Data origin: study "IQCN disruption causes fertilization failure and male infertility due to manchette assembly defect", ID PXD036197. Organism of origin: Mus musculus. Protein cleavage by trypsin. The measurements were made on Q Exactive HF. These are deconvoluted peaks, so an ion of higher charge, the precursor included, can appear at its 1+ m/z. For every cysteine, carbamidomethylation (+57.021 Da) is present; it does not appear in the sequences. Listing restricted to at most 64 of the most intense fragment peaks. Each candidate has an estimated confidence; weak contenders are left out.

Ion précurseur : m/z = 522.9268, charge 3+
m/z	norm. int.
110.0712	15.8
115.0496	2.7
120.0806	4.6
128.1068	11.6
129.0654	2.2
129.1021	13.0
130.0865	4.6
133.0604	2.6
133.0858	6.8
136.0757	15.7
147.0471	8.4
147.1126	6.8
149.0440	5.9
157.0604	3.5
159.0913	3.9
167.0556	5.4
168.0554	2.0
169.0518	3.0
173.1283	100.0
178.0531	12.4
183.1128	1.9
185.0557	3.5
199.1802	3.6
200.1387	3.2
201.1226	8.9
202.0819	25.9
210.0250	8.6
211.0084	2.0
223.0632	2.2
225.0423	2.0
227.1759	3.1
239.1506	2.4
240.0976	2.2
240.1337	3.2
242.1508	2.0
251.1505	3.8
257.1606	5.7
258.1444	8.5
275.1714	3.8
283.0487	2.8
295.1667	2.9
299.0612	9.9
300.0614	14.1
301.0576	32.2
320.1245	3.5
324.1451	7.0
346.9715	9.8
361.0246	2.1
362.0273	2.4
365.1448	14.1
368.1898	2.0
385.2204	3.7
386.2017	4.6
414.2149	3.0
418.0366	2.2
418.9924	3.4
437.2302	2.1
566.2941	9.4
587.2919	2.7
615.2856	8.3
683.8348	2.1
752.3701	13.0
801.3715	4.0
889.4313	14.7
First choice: SISNYLHWYQQK
Probability: 99%
Modified residues: none | Chemical formula: C73H103N19O20 | Cleavages seen: 6 of 11 | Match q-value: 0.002 | Organism: Mus musculus | Neutral mass: 1565.759 Da | Specificity: one end was not made by the enzyme
Marked peaks:
y1 147.1126
y2 275.1714
y4 566.2941
y5 752.3701
y6 889.4313
y10++ 683.8348
b2 201.1226
y1-H2O 129.1021
y1-NH3 130.0865
y2-H2O 257.1606
y2-NH3 258.1444
y3-H2O 385.2204
y3-NH3 386.2017
b2-H2O 183.1128
a2 173.1283
internal SN 202.0819
internal LH 251.1505
internal HW 324.1451
internal SNY 365.1448
internal YLH 414.2149
internal LHW 437.2302
immonium H 110.0712
immonium Y 136.0757
immonium W 159.0913